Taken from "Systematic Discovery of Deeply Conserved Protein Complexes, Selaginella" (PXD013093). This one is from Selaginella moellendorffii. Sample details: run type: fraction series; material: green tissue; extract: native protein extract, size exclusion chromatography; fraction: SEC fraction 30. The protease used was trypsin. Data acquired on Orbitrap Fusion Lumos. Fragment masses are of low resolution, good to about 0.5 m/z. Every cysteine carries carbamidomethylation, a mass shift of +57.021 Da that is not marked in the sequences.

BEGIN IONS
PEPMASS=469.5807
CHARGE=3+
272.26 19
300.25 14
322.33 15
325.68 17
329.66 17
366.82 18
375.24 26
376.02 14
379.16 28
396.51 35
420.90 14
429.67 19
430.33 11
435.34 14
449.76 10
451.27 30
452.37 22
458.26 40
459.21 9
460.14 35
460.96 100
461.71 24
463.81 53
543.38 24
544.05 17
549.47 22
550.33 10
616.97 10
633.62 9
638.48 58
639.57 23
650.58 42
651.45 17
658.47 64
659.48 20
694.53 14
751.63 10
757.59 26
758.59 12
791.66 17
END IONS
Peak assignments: 658.47 is b6 | 463.81 is parent-H2O³⁺ | 650.58 is y5 | 757.59 is b7 | 375.24 is y6²⁺ | 543.38 is b10²⁺ | 549.47 is y4 | 659.48 is b6 M+1 | 329.66 is b6²⁺ | 651.45 is y5 M+1 | 322.33 is y2 | 435.34 is y3 | 758.59 is b7 M+1 | 550.33 is y4 M+1 | 616.97 is b11²⁺
First choice: KDEEGVVTNLFR - very strong, 99%
Precursor error: +0.1 ppm; Explained intensity: 38%; Cleavages seen: 6 of 11; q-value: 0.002; Protein: Ferredoxin--NADP reductase, chloroplastic (SELMODRAFT_272335, D8TDR8); Residues: 81-92; Precursor neutral mass: 1405.720 Da